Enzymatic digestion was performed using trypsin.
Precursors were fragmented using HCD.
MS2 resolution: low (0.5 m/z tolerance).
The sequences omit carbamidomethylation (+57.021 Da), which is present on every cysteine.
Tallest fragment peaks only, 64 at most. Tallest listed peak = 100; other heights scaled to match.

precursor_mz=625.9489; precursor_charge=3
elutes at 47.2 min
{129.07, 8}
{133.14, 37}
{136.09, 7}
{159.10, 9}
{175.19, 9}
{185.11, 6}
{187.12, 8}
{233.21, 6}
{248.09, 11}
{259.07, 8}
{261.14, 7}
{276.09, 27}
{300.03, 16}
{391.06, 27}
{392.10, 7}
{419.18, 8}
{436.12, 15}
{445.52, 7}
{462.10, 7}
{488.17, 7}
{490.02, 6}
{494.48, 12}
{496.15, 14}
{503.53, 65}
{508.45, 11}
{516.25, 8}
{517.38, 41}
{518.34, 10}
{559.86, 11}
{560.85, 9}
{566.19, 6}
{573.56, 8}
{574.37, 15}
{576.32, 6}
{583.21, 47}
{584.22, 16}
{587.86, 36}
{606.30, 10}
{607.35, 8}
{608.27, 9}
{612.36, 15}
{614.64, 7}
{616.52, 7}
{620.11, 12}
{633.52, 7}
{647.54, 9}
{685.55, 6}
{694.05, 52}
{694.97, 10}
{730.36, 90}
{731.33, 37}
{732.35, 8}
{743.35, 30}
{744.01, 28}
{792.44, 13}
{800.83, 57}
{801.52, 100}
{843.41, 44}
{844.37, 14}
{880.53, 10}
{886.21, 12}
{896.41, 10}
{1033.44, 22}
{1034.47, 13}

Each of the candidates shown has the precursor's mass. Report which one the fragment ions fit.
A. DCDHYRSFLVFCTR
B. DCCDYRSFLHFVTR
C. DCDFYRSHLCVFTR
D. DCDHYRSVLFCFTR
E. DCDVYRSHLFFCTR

Answer: E

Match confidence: 0.99
Ions assigned:
  730.36 y5+
  800.83 y12++ or b12++
  694.05 y10++
  583.21 y4+
  843.41 y6+
  517.38 b8++
  731.33 y5+ isotope
  587.86 y13+++
  743.35 y11++
  391.06 b3+
  276.09 b2+ or y2+
  1033.44 b8+
  584.22 y4+ isotope
  612.36 y9++
  436.12 y3+
  844.37 y6+ isotope
  496.15 y11+++
  1034.47 b8+ isotope
  620.11 precursor-H2O+++
  248.09 a2+
  896.41 b7+
  647.54 b10++
  175.19 y1+
  259.07 y2-NH3+ or b2-NH3+
  419.18 y3-NH3+
  392.10 b3+ isotope
  462.10 a4+
  136.09 imm(Y)
  566.19 y4-NH3+